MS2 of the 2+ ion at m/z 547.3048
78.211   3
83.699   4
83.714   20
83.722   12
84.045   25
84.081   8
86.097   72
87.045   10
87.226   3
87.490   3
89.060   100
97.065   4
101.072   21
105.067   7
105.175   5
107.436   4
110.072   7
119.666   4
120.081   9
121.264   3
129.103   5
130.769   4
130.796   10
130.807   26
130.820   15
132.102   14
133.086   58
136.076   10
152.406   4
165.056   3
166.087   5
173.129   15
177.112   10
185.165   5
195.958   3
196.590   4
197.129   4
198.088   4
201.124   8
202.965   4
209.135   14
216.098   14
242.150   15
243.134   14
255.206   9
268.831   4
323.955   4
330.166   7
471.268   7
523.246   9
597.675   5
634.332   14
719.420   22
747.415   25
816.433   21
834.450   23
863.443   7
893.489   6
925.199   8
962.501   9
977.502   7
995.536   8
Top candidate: VTNRYLSQL
Conf.: 99%
Elemental formula: C48H80N14O15 | Mass error: +2.1 ppm | Matched intensity: 43% | Bond coverage: 6 of 8 | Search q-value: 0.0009 | Taxon: Homo sapiens | Observed mass: 1092.595 Da | Stretches of unproven order: V1-T2, N3-R4
Peak assignments: 84.05 = Imm-Q-17, 86.10 = Imm-L/I, 101.07 = Imm-Q, 132.10 = y1, 136.08 = Imm-Y, 173.13 = a2, 201.12 = b2, 242.15 = y2-18, 243.13 = y2-17, 330.17 = y3-17, 471.27 = b4, 634.33 = b5, 719.42 = a6, 747.42 = b6, 816.43 = b7-18, 834.45 = b7, 893.49 = y7, 962.50 = b8, 977.50 = y8-17

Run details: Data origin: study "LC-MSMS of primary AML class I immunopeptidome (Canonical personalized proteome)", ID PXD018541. Source organism: Homo sapiens. Experimental condition: material: leukemic blasts; clinical group: acute myeloid leukemia; extract: MHC class I peptides. Protease: none. Note that the instrument was Q Exactive HF.